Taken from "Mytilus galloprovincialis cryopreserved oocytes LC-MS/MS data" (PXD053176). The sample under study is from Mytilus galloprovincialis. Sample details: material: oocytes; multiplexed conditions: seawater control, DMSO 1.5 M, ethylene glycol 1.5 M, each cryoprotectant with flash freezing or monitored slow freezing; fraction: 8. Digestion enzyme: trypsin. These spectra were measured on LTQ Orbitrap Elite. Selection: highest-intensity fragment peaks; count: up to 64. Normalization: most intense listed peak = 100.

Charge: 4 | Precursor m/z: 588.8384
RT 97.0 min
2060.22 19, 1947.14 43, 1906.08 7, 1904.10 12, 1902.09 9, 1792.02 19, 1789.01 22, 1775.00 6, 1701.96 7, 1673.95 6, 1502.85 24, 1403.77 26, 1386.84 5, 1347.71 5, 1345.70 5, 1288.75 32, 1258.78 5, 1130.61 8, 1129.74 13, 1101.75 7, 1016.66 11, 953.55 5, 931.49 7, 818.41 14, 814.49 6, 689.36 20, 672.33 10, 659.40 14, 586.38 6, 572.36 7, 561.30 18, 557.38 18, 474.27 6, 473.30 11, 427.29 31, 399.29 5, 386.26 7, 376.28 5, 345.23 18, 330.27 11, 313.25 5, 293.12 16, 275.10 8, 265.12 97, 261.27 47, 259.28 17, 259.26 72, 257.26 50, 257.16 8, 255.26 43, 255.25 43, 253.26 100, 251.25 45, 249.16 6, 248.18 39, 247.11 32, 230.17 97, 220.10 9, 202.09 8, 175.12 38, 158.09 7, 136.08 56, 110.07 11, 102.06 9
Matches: {"EYISK(tmt)VDK(tmt)LEQSEAVR": 0.99}
Formula: C98[13C]8H176N24[15N]2O33
Mass error: +6.1 ppm
Bonds covered: 12 of 15
Source protein: Clathrin heavy chain (MGAL_10B026917, A0A8B6GYC9)
Residues: 1611-1626
Species: Mytilus galloprovincialis
Observed mass: 2351.324 Da
Order not shown by the fragments: E1-Y2, S4-K5, A14-V15
Peak labels: 102.06 a1, 136.08 immonium Y, 158.09 y1-NH3, 175.12 y1, 230.17 whole tag, 257.16 y2-NH3, 265.12 a2, 275.10 b2-H2O, 293.12 b2, 345.23 y3, 474.27 y4, 561.30 y5, 572.36 internal K(tmt)VD, 586.38 internal DK(tmt)L, 659.40 internal SK(tmt)VD, 672.33 y6-NH3, 689.36 y6, 818.41 y7, 931.49 y8, 1288.75 y9, 1403.77 y10, 1502.85 y11, 1775.00 b11-NH3, 1947.14 y13, 2060.22 y14